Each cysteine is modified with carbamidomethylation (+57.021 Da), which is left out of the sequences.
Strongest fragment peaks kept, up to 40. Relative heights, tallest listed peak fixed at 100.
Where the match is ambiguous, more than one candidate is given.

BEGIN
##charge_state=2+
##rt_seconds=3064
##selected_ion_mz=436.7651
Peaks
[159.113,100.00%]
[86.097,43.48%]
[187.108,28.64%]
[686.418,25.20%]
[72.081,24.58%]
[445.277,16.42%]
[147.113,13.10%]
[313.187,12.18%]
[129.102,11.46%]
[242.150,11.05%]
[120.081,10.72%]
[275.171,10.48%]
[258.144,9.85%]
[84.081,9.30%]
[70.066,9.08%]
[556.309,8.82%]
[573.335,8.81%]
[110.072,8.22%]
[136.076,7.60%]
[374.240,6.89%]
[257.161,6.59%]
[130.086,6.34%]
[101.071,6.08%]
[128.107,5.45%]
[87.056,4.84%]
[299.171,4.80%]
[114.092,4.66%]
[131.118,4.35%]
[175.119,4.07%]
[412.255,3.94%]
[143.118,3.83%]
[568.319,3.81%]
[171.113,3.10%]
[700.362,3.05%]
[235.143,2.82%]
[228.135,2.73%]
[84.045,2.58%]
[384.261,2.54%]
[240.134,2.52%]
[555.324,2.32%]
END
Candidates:
  SVIQAVQK 70%
  SVLQAVQK 25%
I/L variants: identical fragment masses.
Ions assigned for the first candidate:
ion	m/z
imm V	72.081
imm Q-NH3	84.045
imm K-NH3	84.081
imm L/I	86.097
imm Q	101.071
y1-H2O+	129.102
y1-NH3+	130.086
int. AV-CO	143.118
y1+	147.113
a2+	159.113
int. AV	171.113
b2+	187.108
int. VQ	228.135
int. IQ	242.150
y2-H2O+	257.161
y2-NH3+	258.144
y2+	275.171
int. QAV	299.171
int. IQA	313.187
y3+	374.240
int. VIQA	412.255
y4+	445.277
y5-NH3+	556.309
y5+	573.335
y6+	686.418

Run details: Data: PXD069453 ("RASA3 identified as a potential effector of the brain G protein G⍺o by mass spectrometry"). Species: Mus musculus. The protein sample was treated with trypsin for digestion. The spectra come from Q Exactive Plus, and fragmentation was by HCD.